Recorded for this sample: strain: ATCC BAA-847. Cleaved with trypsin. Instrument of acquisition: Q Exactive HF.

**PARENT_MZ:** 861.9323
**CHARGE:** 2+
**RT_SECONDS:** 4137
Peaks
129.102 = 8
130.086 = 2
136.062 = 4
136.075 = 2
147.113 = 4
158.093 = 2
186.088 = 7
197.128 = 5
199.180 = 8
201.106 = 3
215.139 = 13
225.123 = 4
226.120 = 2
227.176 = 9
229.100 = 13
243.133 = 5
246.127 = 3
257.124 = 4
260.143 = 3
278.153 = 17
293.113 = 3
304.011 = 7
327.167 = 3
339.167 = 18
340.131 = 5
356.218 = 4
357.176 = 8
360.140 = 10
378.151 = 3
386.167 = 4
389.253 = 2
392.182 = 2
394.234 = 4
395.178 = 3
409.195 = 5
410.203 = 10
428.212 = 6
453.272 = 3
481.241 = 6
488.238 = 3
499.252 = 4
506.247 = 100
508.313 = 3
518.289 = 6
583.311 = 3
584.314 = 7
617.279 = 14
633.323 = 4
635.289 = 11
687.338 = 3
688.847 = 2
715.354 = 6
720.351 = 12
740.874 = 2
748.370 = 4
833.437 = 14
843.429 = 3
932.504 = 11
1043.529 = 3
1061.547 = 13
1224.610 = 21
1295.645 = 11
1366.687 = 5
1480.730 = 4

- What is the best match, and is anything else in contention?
  1) EINAAYEVLSDENKK (confidence 99%)

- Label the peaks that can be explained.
  y1-H2O at 129.10 | y1-NH3 at 130.09 | Y immonium at 136.08 | y1 at 147.11 | a2 at 215.14 | b2-H2O at 225.12 | b2 at 243.13 | internal NAA at 257.12 | b3-H2O at 339.17 | b3 at 357.18 | y3 at 389.25 | internal YEV at 392.18 | b4-H2O at 410.20 | b4 at 428.21 | b5-H2O at 481.24 | b5 at 499.25 | y4 at 518.29 | y5 at 633.32 | y6 at 720.35 | y13 2+ at 740.87 | y7 at 833.44 | y8 at 932.50 | y9-H2O at 1043.53 | y9 at 1061.55 | y10 at 1224.61 | y11 at 1295.65 | y12 at 1366.69 | y13 at 1480.73

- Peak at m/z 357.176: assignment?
  The signal at m/z 357.176 is annotated b3: the first 3 residues (EIN), charge 1+.

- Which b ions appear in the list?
  b2, b3, b4 and b5.

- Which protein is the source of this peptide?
  Co-chaperone-curved DNA binding protein (cbpA, A0AAI8MLQ7), residues 47 to 61.

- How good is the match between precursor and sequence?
  Calculated m/z 861.9309 implies an error of +1.7 ppm.